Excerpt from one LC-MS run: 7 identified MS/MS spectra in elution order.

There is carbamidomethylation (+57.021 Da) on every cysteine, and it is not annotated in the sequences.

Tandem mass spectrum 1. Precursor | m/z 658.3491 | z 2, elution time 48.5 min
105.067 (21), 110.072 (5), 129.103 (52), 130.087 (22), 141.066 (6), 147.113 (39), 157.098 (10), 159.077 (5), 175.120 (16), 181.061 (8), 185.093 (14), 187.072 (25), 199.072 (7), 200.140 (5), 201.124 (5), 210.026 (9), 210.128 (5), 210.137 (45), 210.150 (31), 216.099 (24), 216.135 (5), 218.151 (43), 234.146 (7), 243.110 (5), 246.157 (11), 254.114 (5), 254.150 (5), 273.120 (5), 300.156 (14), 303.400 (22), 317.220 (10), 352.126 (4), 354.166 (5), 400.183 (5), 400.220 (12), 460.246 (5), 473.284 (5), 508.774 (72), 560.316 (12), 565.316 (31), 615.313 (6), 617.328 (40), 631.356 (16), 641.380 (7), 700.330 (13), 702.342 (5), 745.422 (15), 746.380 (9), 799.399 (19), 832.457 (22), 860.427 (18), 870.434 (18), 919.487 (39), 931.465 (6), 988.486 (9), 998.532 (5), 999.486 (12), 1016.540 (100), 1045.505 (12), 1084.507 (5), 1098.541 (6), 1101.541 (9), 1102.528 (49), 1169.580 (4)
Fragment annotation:
  129.103 y1-H2O
  130.087 y1-NH3
  147.113 y1
  157.098 internal PS-CO
  159.077 a2
  185.093 internal PS
  187.072 b2
  200.140 y2-H2O
  201.124 y2-NH3
  216.135 internal SK
  218.151 y2
  300.156 b3
  317.220 y3
  400.183 internal GNEV
  400.220 internal PSSK
  460.246 y9^2
  508.774 y10^2
  565.316 y11^2
  617.328 y6
  745.422 y7
  832.457 y8
  870.434 b9
  919.487 y9
  998.532 y10-H2O
  999.486 b10
  1016.540 y10
  1098.541 b11
  1169.580 b12
Putative IDs:
1. ADLPSSKGNEVAK (99%)
Monoisotopic mass: 1314.6779 Da | Precursor mass error: +4.3 ppm | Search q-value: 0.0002 | Order taken from the database: A1-D2, G8-N9

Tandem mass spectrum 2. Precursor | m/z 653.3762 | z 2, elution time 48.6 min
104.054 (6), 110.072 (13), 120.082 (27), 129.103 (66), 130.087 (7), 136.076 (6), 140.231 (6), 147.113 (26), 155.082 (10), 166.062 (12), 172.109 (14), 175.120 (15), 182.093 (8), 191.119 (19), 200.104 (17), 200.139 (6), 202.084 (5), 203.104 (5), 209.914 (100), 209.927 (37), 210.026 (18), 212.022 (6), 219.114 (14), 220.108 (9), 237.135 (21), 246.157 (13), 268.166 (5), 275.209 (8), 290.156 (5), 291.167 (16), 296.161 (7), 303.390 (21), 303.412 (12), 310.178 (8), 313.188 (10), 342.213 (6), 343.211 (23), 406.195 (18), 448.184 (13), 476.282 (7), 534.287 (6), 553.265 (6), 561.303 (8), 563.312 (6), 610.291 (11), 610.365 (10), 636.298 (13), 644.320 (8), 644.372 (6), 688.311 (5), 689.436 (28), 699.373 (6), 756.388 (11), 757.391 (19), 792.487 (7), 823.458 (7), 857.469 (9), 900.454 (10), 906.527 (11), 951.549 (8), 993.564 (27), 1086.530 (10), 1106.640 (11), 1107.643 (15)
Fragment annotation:
  129.103 y1-H2O
  130.087 y1-NH3
  147.113 y1
  172.109 a2
  182.093 b2-H2O
  200.104 b2
  275.209 y2
  296.161 b3-NH3
  313.188 b3
  644.372 precursor-H2O^2
  792.487 y7
  906.527 y8
  993.564 y9
  1106.640 y10
  1107.643 y10 13C
Putative IDs:
1. QAISNTTTTIKK (99%)
Monoisotopic mass: 1304.7300 Da | Precursor mass error: +6.0 ppm | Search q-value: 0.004 | Order taken from the database: Q1-A2, T6-I10

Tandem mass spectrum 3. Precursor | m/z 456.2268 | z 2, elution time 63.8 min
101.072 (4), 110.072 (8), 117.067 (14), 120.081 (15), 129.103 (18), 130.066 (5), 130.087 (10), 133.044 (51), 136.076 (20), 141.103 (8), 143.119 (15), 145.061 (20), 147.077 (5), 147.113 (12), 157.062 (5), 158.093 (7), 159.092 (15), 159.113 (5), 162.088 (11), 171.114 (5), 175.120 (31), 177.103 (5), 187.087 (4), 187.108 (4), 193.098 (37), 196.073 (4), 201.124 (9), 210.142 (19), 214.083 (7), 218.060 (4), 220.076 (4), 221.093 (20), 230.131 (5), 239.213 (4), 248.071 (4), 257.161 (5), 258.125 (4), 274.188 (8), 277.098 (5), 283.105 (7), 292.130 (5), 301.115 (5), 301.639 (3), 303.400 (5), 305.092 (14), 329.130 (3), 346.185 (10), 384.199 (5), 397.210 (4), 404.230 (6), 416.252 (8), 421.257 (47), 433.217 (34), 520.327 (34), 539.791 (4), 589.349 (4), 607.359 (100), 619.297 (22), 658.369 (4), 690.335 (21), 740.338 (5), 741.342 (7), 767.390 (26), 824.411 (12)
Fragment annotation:
  117.067 a2
  120.081 imm F
  133.044 imm C(cam)
  145.061 b2
  158.093 y1-NH3
  159.113 internal SV-CO
  175.120 y1
  187.108 internal SV
  218.060 internal GC
  220.076 internal CS-CO
  248.071 internal CS
  257.161 y2-NH3
  274.188 y2
  277.098 a3
  305.092 b3
  384.199 y6^2
  404.230 y3-NH3
  421.257 y3
  520.327 y4
  589.349 y5-H2O
  607.359 y5
  767.390 y6
  824.411 y7
Putative IDs:
1. SGCSVFVR (99%)
Monoisotopic mass: 910.4331 Da | Precursor mass error: +6.5 ppm | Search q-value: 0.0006 | Order taken from the database: none

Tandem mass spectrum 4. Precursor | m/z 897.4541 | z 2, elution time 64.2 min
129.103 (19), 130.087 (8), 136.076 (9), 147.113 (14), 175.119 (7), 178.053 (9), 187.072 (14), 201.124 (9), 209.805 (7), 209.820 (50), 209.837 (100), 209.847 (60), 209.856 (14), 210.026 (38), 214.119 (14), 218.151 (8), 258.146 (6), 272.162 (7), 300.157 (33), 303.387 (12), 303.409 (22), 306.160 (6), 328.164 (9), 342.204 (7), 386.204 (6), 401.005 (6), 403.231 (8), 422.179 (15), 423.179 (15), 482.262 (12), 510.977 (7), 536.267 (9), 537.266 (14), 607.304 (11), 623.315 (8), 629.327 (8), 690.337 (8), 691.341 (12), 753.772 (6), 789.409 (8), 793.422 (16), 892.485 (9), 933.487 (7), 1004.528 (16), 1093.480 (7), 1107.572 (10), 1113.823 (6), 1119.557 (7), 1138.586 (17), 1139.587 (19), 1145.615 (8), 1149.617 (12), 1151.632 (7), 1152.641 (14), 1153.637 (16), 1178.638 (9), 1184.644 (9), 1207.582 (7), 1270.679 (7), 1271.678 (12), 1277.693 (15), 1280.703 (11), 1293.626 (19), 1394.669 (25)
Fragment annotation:
  129.103 y1-H2O
  130.087 y1-NH3
  147.113 y1
  187.072 b2
  201.124 y2-NH3
  218.151 y2
  272.162 a3
  300.157 b3
  482.262 b5-H2O
  933.487 y8
  1004.528 y9
  1119.557 y10
  1293.626 y12
  1394.669 y13
Putative IDs:
1. EGIVTSSDASEKEEIAK with an M+1 precursor (99%)
Monoisotopic mass: 1791.8738 Da | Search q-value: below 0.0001 | Order taken from the database: E1-G2, S10-I15

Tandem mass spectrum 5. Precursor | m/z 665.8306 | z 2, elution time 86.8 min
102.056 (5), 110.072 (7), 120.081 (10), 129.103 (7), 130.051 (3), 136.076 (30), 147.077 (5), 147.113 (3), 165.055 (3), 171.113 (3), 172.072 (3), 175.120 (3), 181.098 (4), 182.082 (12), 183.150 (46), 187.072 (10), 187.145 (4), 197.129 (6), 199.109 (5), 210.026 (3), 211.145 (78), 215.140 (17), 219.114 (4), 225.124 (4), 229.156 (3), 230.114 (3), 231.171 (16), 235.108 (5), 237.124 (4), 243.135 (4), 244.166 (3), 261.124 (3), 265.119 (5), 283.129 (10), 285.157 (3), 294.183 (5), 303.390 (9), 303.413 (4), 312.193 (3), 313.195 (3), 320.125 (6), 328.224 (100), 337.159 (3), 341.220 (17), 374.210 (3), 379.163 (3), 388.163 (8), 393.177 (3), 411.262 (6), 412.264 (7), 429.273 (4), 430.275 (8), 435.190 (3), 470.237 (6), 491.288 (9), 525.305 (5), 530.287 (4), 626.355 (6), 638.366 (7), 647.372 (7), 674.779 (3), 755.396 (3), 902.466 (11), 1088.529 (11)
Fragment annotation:
  102.056 a1
  120.081 imm F
  129.103 y1-H2O
  147.113 y1
  215.140 a2
  225.124 b2-H2O
  243.135 b2
  244.166 y2
  341.220 y3
  525.305 y5
  626.355 y6
  755.396 y7
  902.466 y8
  1088.529 y10
Putative IDs:
1. ELGEFETPSPPK (95%)
Monoisotopic mass: 1329.6452 Da | Precursor mass error: +1.1 ppm | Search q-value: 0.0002 | Order taken from the database: E1-L2, G3-E4, P8-S9

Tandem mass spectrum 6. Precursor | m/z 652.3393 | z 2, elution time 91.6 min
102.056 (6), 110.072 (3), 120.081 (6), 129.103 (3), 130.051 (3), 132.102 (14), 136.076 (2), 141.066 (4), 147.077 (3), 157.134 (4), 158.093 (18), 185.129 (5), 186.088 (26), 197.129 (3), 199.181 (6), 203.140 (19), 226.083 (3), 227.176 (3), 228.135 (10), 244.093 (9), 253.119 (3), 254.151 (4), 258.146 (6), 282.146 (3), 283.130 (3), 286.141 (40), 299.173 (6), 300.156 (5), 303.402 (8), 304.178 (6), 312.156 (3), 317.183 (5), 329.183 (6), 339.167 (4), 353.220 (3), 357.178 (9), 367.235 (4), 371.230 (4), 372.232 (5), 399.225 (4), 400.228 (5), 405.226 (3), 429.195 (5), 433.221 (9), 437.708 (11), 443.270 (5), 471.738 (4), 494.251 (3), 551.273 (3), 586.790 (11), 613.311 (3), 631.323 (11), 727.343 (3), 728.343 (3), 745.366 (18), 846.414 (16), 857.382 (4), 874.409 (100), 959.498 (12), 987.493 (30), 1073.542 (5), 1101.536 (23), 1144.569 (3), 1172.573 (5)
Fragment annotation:
  102.056 imm E
  120.081 imm F
  132.102 y1
  158.093 internal NA-CO
  185.129 y2-H2O
  186.088 internal NA
  203.140 y2
  226.083 internal NE-H2O
  228.135 internal IN
  244.093 internal NE
  299.173 y3-H2O
  300.156 y3-NH3
  304.178 b2
  317.183 y3
  339.167 internal NEI-H2O
  357.178 internal NEI
  405.226 a3
  429.195 b7-NH3^2
  433.221 b3
  437.708 b7^2
  494.251 b8^2
  551.273 b9^2
  586.790 b10^2
  613.311 b5-H2O
  631.323 b5
  728.343 b6-NH3
  745.366 b6
  846.414 a7
  857.382 b7-NH3
  874.409 b7
  959.498 a8
  987.493 b8
  1073.542 a9
  1101.536 b9
  1172.573 b10
Putative IDs:
1. FREPTNEINAL (99%)
Monoisotopic mass: 1302.6568 Da | Precursor mass error: +5.5 ppm | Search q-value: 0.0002 | Order taken from the database: F1-R2, P4-T5

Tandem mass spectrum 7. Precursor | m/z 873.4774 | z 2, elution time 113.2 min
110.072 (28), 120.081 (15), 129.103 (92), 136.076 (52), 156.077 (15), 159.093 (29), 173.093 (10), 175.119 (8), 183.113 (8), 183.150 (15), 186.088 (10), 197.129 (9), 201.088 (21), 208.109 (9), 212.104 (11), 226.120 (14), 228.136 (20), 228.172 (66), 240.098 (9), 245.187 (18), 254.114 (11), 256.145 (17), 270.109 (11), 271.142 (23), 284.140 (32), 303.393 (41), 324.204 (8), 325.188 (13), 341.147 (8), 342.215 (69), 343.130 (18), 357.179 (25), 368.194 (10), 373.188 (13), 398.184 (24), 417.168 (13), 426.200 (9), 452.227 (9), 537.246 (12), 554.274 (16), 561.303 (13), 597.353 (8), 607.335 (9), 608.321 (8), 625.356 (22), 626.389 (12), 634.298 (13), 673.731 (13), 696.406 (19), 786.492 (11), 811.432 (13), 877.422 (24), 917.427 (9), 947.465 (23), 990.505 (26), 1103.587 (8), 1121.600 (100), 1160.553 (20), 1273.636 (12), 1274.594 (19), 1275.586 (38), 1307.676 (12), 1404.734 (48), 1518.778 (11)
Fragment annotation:
  110.072 imm H
  159.093 imm W
  228.172 b2
  245.187 y2
  324.204 b3-H2O
  325.188 b3-NH3
  342.215 b3
  398.184 internal NPW
  426.200 internal PNVD
  561.303 y11^2
  607.335 b5-H2O
  608.321 b5-NH3
  634.298 internal PNVDAH
  696.406 y7
  811.432 y8
  1103.587 y11-H2O
  1121.600 y11
  1307.676 y12
  1404.734 y13
  1518.778 y14
Putative IDs:
1. VKNPWPNVDAHSGVLL (90%)
Monoisotopic mass: 1744.9261 Da | Precursor mass error: +8.1 ppm | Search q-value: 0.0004 | Order taken from the database: V1-K2, P6-V8, A10-V14

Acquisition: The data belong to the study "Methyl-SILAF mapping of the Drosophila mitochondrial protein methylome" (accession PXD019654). Organism: Drosophila melanogaster. Proteins were cut into peptides with trypsin. Precursor fragmentation: HCD.